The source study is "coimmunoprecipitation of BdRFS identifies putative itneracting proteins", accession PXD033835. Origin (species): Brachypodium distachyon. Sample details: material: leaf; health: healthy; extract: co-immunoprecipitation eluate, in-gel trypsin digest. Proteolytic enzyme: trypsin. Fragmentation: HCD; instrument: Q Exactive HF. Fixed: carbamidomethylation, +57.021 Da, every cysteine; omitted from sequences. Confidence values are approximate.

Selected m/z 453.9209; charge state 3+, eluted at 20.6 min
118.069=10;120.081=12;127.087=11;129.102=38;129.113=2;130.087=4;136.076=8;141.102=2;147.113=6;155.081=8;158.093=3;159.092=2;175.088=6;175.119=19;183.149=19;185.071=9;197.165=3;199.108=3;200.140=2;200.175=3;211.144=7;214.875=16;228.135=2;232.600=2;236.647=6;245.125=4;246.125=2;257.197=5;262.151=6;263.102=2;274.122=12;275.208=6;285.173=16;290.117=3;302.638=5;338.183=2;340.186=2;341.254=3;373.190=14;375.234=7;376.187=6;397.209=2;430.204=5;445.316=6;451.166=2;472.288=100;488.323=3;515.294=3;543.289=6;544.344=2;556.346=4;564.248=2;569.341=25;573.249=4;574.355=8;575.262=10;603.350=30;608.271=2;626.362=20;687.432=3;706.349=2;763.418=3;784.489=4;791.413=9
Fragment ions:
ion	m/z
y1 +R	175.119
y2 +S	262.151
y3 +I	375.234
y4 +P	472.288
y4^2+	236.647
y5 +P	569.341
y5^2+	285.173
y6 +G	626.362
b3 +KVL	341.254
b4 +F	488.323
b5 +D	603.350
b7 +MG	791.413
y1-NH3	158.093
y2-NH3	245.125
y4-NH3^2+	228.135
b2-NH3	211.144
a2	200.175
a7	763.418
GP-CO internal	127.087
GP internal	155.081
FD internal	263.102
LFD internal	376.187
FDMG internal	451.166
imm F	120.081
imm R	129.113
Proposed sequence: KVLFDMGPPISR 99%
PTMs: none | Elemental formula: C62H102N16O16S | Precursor mass error: +2.1 ppm | Explained intensity: 56% | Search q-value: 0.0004 | Organism: Brachypodium distachyon | Neutral mass: 1358.741 Da | Order taken from the database: K1-L3